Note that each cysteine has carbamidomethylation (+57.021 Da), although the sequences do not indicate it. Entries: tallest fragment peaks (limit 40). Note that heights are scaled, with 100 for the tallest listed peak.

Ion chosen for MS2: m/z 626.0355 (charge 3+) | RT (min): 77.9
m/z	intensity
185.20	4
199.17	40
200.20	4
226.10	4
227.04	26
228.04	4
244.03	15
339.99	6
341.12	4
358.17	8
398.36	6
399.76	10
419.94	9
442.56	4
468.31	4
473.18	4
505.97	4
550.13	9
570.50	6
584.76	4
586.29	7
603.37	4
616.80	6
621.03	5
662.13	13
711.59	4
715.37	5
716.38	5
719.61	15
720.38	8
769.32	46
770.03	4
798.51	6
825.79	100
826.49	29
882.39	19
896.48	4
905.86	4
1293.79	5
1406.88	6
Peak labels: a2 at 199.17, y2-H2O at 226.10, b2 or y2-NH3 at 227.04, y2 at 244.03, y3 at 358.17, y4 at 473.18, y5 at 586.29, y12++ at 662.13, y6 at 715.37, y13++ at 719.61, y14++ at 769.32, y15++ at 825.79, y16++ at 882.39
Peptide candidates:
#1 LLLVDRLPAGLEIDNPK (confidence 99%)
Calculated monoisotopic mass: 1875.0829 Da | Share of listed intensity explained: 64% | Backbone bonds with an ion: 10 of 16 | Protein: Alpha-2-macroglobulin family protein (KEC54_08140, A0AAX3WL24) | Residues: 1665-1681 | Observed mass: 1875.085 Da

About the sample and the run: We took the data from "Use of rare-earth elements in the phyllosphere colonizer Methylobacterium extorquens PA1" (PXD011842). The material is from Methylorubrum extorquens PA1. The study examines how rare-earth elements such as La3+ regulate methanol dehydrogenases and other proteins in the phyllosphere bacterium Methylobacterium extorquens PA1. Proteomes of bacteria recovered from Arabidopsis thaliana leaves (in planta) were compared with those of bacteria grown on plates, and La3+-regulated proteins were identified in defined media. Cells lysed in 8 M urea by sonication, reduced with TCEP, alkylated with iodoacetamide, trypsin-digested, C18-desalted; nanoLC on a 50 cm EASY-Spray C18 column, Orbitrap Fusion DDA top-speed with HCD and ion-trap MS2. Recorded for this sample: strain: PA1; material: bacterial cells; setting: in planta (Arabidopsis thaliana phyllosphere). Peptides were produced with trypsin as the protease. Fragmentation by HCD; spectra measured on Orbitrap Fusion. Fragment tolerance: 0.5 m/z.